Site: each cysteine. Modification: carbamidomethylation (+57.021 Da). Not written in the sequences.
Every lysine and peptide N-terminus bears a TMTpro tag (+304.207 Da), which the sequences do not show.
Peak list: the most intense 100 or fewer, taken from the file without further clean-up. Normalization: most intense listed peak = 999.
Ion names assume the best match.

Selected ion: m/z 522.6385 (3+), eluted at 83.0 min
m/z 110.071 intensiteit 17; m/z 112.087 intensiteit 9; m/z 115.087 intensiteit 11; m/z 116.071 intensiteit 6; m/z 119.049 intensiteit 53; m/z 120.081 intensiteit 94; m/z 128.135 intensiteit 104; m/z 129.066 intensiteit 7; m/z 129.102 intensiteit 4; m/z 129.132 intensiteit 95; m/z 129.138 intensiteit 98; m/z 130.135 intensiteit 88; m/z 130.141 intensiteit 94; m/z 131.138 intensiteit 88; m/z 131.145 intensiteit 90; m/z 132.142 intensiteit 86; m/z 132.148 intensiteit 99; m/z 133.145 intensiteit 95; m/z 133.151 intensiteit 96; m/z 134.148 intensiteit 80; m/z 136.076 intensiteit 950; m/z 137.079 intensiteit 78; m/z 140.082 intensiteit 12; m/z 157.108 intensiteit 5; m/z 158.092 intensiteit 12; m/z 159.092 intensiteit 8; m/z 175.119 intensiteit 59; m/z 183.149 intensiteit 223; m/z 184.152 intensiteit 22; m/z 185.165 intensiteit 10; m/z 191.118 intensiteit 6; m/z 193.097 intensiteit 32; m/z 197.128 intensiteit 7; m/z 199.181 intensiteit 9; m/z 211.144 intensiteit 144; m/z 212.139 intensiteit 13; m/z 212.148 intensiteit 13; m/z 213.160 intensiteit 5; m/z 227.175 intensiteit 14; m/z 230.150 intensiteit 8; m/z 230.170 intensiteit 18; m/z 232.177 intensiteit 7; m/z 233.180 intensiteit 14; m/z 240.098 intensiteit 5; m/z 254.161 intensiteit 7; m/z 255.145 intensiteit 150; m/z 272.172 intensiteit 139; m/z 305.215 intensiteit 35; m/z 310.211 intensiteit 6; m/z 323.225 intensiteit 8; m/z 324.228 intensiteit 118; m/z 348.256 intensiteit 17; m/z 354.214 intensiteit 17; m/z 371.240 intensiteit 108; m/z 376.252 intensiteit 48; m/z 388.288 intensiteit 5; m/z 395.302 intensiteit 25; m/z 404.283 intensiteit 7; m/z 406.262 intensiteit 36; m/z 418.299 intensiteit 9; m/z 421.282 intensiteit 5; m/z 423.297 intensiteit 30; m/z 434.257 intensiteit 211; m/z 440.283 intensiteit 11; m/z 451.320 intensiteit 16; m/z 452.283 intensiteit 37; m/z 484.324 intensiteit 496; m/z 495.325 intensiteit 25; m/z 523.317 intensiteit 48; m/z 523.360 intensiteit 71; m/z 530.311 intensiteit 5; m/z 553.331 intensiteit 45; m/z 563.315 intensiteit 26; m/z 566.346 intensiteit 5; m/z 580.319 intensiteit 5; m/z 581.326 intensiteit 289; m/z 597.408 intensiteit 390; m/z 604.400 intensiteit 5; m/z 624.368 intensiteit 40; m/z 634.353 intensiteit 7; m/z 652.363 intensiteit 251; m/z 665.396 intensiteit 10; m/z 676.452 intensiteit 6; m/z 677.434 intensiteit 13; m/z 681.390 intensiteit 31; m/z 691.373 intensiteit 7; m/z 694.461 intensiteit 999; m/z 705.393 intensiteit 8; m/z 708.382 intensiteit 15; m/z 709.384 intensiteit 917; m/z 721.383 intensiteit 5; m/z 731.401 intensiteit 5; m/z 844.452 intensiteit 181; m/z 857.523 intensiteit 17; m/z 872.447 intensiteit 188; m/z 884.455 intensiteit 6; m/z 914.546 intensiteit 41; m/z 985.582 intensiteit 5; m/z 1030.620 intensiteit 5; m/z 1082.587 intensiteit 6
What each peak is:
imm(R-NH3)	112.087
imm(F)	120.081
reporter ion	128.135
int AG	129.066
reporter ion	129.132
reporter ion	129.138
reporter ion	130.135
reporter ion	130.141
reporter ion	131.138
reporter ion	131.145
reporter ion	132.142
reporter ion	132.148
reporter ion	133.145
reporter ion	133.151
reporter ion	134.148
imm(Y)	136.076
imm(Y) isotope	137.079
y1-H2O	157.108
y1-NH3	158.092
y1	175.119
int PL-CO	183.149
int PL-CO isotope	184.152
int LV-CO	185.165
int VP	197.128
int LL-CO	199.181
int PL	211.144
int PL isotope	212.148
int LV	213.160
int LL	227.175
y2-H2O	254.161
y2-NH3	255.145
y2	272.172
cleaved tag	305.215
int LVP	310.211
int PLL	324.228
y3-NH3	354.214
y3	371.240
a1	406.262
int PLLV	423.297
b1	434.257
y4	484.324
a2	553.331
b2-H2O	563.315
b2	581.326
y5	597.408
a3	624.368
b3-H2O	634.353
b3	652.363
y6-NH3	677.434
a4	681.390
b4-H2O	691.373
y6	694.461
b4	709.384
a5	844.452
y7	857.523
b5	872.447
y8	914.546
y9	985.582
b7	1082.587
Top hit: EFAGYPLLVPR, confident
Mods: only the fixed ones | Formula: C69[13C]7H117N15[15N]2O18 | Calculated mass: 1564.8938 Da | Explained intensity: 92% | Protein's organism: Rattus norvegicus

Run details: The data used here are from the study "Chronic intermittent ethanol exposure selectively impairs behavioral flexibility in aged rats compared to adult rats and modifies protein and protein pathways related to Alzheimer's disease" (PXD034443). The sample was prepared from Rattus norvegicus. Experimental condition: material: hippocampus; time: aged (70 weeks old at start); tmt mix: ethanol gavage and water gavage rats; fraction: 10. The proteins underwent trypsin digestion. Instrument used: Q Exactive HF.